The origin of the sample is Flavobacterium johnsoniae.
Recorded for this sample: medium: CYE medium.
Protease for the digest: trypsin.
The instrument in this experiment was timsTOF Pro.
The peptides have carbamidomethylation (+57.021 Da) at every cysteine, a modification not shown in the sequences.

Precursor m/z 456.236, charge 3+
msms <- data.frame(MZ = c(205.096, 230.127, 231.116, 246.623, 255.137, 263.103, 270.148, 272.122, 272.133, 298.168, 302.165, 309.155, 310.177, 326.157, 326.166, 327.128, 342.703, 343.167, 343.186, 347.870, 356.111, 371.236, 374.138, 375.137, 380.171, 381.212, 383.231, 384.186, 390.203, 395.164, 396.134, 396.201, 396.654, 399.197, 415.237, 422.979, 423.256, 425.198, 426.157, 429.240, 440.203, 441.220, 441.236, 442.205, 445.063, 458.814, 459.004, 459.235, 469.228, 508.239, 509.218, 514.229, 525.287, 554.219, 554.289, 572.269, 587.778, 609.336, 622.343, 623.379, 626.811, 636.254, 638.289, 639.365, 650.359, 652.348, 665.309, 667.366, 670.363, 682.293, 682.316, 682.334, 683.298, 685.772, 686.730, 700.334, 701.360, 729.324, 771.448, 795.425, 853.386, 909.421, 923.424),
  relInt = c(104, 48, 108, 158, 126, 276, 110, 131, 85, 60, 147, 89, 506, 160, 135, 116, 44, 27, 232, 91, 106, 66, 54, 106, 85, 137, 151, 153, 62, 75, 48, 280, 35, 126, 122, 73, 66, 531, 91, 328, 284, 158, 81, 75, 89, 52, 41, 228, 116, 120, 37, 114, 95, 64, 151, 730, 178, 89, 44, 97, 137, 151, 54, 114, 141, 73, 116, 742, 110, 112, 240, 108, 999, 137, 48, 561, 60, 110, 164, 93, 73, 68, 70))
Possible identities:
#1 WRNPLQFDYK | high, 99%
Mods: none; Elemental formula: C65H91N17O16; Monoisotopic mass: 1365.6830 Da; From protein: Glutathione hydrolase proenzyme (SAMN05444388_11428, A0A1M5UKB5); Location: 252-261; Taxon: Flavobacterium johnsoniae; Neutral mass: 1365.686 Da; Stretches of unproven order: W1-R2, N3-P4, Y9-K10
Fragment assignments:
683.298  y5-NH3
667.366  b5
572.269  y4
700.334  y5
425.198  y3
310.177  y2
429.240  a3
440.203  b3-NH3
263.103  internal-FD
682.316  y5-H2O
343.186  b2
326.157  b2-NH3
554.289  b4
795.425  b6